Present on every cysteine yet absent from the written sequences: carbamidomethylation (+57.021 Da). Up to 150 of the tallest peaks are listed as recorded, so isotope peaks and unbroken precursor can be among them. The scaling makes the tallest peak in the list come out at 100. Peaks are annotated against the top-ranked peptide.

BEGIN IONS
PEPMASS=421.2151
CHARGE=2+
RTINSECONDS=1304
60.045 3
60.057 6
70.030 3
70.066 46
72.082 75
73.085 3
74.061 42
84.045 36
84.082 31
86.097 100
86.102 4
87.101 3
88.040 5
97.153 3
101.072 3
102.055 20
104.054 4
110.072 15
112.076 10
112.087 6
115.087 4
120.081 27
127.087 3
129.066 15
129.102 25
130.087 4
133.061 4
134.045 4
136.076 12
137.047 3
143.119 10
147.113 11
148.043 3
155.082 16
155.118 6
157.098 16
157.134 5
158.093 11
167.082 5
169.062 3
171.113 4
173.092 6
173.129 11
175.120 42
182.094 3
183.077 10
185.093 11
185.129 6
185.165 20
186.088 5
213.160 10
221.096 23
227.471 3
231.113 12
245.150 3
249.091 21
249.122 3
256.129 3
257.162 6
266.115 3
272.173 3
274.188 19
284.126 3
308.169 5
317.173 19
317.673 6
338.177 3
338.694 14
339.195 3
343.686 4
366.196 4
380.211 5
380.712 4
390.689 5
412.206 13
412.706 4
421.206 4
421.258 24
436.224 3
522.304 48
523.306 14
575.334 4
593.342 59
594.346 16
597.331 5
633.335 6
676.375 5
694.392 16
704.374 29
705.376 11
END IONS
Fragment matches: 175.120 -> y1+, 274.188 -> y2+, 522.304 -> y4+, 593.342 -> y5+, 694.392 -> y6+, 249.091 -> b2+, 158.093 -> y1-NH3+, 257.162 -> y2-NH3+, 575.334 -> y5-H2O+, 676.375 -> y6-H2O+, 338.694 -> y6-H2O++, 185.093 -> b2-CH4SO+, 256.129 -> b3-CH4SO+, 221.096 -> a2+, 421.206 -> int. TATF, 72.082 -> V immonium, 74.061 -> T immonium, 104.054 -> M immonium, 112.087 -> R-NH3 immonium, 120.081 -> F immonium, 73.085 -> V immonium isotope, 339.195 -> y6-H2O++ isotope, 523.306 -> y4+ isotope, 594.346 -> y5+ isotope
Sequence: M[Oxidation]TATFVR
ID confidence: firm
Modifications: oxidation on M1
Monoisotopic mass: 840.4164 Da
Precursor error: -0.9 ppm
Bond coverage: 5 of 6
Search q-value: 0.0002
Protein match: Small ribosomal subunit protein uS4 (rpsD, A1BA23)
Location: 175-181
Organism: Paracoccus denitrificans
Order not fixed by the main ion series: T4-F5

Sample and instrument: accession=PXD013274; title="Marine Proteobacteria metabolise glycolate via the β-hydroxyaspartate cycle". The origin of the sample is Paracoccus denitrificans PD1222. Mid-exponential cells in minimal medium with succinate or glycolate; SDS lysis with heat and sonication, TCEP reduction, iodoacetamide alkylation, SP3 cleanup, trypsin digestion, C18 desalting; LC-MS/MS on Q Exactive. Conditions of this sample: strain: PD1222; material: cells; time: mid-exponential phase; extract: SDS lysate, tryptic peptides (SP3). Proteins were proteolysed with trypsin. Instrument of acquisition: Q Exactive.